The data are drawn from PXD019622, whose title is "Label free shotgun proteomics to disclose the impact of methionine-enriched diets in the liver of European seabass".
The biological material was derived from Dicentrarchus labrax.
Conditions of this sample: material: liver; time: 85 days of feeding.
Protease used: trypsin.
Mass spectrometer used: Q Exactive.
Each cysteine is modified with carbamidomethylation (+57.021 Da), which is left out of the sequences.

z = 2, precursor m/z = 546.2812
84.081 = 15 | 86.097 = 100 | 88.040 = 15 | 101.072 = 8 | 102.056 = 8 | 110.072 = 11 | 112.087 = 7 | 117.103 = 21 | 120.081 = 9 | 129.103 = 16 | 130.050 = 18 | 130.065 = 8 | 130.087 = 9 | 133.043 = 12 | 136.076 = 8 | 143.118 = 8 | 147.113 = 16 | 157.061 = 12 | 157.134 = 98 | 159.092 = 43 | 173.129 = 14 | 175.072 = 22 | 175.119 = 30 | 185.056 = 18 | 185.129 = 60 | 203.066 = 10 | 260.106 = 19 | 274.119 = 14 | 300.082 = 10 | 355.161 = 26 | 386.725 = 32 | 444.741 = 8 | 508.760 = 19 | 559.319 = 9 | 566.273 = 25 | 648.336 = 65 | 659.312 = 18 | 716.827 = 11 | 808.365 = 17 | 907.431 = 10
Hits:
  AIVCPEQFK | near certain, 99%
PTMs: only the fixed ones
Elemental formula: C49H78N12O14S
Theoretical neutral mass: 1090.5481 Da
Backbone bonds with an ion: 4 of 8
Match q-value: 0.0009
Protein: Medium-chain acyl-CoA ligase ACSF2, mitochondrial (acsf2, A0A8C4DG55)
Residues: 171-179
Fragment matches: {"immonium K-NH3": 84.081, "immonium L/I": 86.097, "immonium Q": 101.072, "immonium E": 102.056, "immonium F": 120.081, "y1-H2O": 129.103, "y1-NH3": 130.087, "immonium C(cam)": 133.043, "y1": 147.113, "a2": 157.134, "b2": 185.129, "internal VC": 260.106, "internal PEQ": 355.161, "y5": 648.336, "y6": 808.365, "y7": 907.431}